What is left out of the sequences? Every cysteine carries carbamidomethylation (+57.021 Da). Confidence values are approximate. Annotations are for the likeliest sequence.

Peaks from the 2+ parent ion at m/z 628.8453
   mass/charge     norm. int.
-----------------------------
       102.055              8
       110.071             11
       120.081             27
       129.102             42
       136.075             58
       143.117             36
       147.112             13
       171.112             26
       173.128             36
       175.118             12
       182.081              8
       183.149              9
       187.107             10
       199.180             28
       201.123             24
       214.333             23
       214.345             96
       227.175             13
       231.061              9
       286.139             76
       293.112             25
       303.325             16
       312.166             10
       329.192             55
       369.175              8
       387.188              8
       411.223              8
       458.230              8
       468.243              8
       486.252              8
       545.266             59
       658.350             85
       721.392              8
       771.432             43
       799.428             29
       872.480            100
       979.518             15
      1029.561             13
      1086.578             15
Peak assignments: imm. E 102.055 | a2+ 143.117 | b2+ 171.112 | internal VT-CO 173.128 | y1+ 175.118 | internal IL-CO 199.180 | internal VT 201.123 | internal IL 227.175 | b3+ 286.139 | y3-NH3+ 312.166 | y3+ 329.192 | y4+ 458.230 | b5-H2O+ 468.243 | b5+ 486.252 | y5+ 545.266 | y6+ 658.350 | y7+ 771.432 | y8+ 872.480 | y10+ 1086.578
Hits:
1) GLDVTILSEPGR - 99%
Share of listed intensity explained: 60%; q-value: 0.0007; Measured neutral mass: 1255.676 Da

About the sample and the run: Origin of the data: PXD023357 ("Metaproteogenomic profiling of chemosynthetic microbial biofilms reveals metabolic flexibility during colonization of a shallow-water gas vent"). The sample: organism: microbial mat metagenome (Epsilon- and Gammaproteobacteria); material: filamentous microbial biofilm; setting: shallow-water marine gas vent, about 3 m depth; extract: total protein, Laemmli buffer and urea, in-gel trypsin digest; method: label-free nanoLC-MS/MS, C18, Q Exactive HF, data-dependent acquisition. The digest was prepared with trypsin.